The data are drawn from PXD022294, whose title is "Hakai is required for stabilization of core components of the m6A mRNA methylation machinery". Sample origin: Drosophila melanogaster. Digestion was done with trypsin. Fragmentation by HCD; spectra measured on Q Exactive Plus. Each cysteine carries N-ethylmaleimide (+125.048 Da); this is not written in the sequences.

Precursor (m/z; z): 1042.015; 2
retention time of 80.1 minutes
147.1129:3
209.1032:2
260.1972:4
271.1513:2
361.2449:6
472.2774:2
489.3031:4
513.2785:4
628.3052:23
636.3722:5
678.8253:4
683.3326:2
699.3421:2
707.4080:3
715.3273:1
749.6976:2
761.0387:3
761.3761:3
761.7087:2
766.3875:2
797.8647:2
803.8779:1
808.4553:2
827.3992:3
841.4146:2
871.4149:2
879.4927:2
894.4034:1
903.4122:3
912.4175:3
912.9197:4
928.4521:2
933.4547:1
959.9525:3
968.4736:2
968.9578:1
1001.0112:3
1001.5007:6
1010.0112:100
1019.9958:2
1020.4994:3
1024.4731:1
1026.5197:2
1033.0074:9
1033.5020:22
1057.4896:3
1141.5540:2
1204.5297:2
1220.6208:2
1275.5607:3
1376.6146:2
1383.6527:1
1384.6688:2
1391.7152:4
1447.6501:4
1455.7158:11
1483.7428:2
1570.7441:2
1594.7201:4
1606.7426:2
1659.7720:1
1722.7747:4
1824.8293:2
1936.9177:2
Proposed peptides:
1. NRLEDAGATEM(+15.99)ATAFQTLK [99%]
Calculated mass: 2082.0052 Da; Cleavages seen: 15 of 18; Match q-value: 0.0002; Order taken from the database: N1-R2, L3-E4, G7-A8
Identified fragments:
147.1129	y1
260.1972	y2
271.1513	b2
361.2449	y3
472.2774	y4-NH3
489.3031	y4
513.2785	b4
628.3052	b5
636.3722	y5
699.3421	b6
707.4080	y6
715.3273	b14-H2O^2+
797.8647	b15^2+
808.4553	y7
827.3992	b8
879.4927	y8
903.4122	b17-H2O^2+
912.4175	b17^2+
912.9197	b17^2+ M+1
928.4521	b9
959.9525	b18-H2O^2+
968.9578	b18^2+
1010.0112	p-CH4SO^2+
1026.5197	y9
1033.0074	p-H2O^2+
1033.5020	p-NH3^2+
1057.4896	b10
1204.5297	b11
1275.5607	b12
1376.6146	b13
1383.6527	b14-CH4SO
1384.6688	y13
1391.7152	y14-CH4SO
1447.6501	b14
1455.7158	y14
1570.7441	y15
1594.7201	b15
1722.7747	b16
1936.9177	b18